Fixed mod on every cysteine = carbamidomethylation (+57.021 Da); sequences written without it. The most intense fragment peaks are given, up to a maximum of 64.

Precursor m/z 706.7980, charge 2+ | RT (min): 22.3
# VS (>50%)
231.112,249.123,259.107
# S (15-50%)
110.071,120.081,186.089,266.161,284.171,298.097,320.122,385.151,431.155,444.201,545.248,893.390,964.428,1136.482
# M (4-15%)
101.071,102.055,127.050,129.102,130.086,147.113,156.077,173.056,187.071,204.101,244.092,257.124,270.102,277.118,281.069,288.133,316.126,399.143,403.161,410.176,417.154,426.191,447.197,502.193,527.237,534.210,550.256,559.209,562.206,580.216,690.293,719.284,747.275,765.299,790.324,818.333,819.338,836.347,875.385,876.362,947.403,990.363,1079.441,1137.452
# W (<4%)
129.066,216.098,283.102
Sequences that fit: {"EFGDAGQYTCHK": "confident, 99%"}
Modifications: only the fixed ones; Molecular formula: C60H85N17O21S; Calculated mass: 1411.5827 Da; Precursor mass error: -0.9 ppm; Precursor neutral mass: 1411.581 Da
Explained peaks: 249.123: a2 | 259.107: b2-H2O | 120.081: F immonium | 284.171: y2 | 444.201: y3 | 893.390: y7 | 431.155: b4-H2O | 545.248: y4 | 266.161: y2-H2O | 110.071: H immonium | 964.428: y8 | 1136.482: y10 | 298.097: internal-CH | 320.122: internal-FGD | 147.113: y1 | 129.102: y1-H2O | 244.092: internal-GDA | 502.193: b5-H2O | 130.086: y1-NH3 | 316.126: b3-H2O | 819.338: y6-NH3 | 399.143: internal-TCH | 876.362: y7-NH3 | 257.124: internal-AGQ | 527.237: y4-H2O | 426.191: y3-H2O | 277.118: b2 | 562.206: internal-YTCH | 102.055: a1 | 559.209: b6-H2O | 410.176: y6-NH3^2 | 447.197: y7^2 | 101.071: Q immonium | 875.385: y7-H2O | 947.403: y8-NH3 | 187.071: internal-DA | 173.056: internal-GD | 270.102: internal-CH-CO | 129.066: internal-AG

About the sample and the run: Fragmentation used: HCD. Material: synthetic peptides.